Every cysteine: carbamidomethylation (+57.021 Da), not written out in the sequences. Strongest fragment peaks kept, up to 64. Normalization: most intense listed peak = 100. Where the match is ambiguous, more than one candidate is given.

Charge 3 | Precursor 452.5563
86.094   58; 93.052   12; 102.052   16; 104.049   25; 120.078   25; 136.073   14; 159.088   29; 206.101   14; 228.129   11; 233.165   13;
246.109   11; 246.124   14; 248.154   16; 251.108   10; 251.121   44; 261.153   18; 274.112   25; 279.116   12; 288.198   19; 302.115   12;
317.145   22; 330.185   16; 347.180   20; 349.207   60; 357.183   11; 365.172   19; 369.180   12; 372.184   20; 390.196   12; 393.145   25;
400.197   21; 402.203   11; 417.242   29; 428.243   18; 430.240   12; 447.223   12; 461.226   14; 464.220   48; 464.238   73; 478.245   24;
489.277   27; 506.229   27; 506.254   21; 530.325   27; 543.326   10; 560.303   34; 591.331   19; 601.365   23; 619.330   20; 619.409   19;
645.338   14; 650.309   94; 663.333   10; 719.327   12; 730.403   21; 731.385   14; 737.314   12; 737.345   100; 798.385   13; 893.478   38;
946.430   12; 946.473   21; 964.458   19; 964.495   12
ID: MFIGGLSWDTTK (prob. 0.99)
Modifications: none
Formula: C62H94N14O18S
Mass error: -8.9 ppm
Matched intensity: 39%
Bond coverage: 6 of 11
Precursor neutral mass: 1354.647 Da
Order not shown by the fragments: M1-F2, G4-L6, T10-K12
Ions assigned: y6 (737.345) | y5 (650.309) | y4 (464.238) | y3 (349.207) | imm(L/I) (86.094) | a2 (251.121) | imm(F) (120.078) | y5-NH3 2+ (317.145) | y9-H2O (946.473) | b6 (619.330) | a6 (591.331) | y9 (964.458) | b2 (279.116) | y6 2+ (369.180) | y6-H2O (719.327)

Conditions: Taxonomy: Homo sapiens. iPSC (585A1) protein digest analysed without prefractionation on a 2-m monolithic silica C18 capillary column, TripleTOF 5600; searched with ProteinPilot, X!Tandem and Comet against UniProt/Swiss-Prot human, 1% FDR. The sample: strain: 585A1 induced pluripotent stem cell line; material: cells. Peptides were generated by digestion with trypsin. MS instrument: TripleTOF 5600.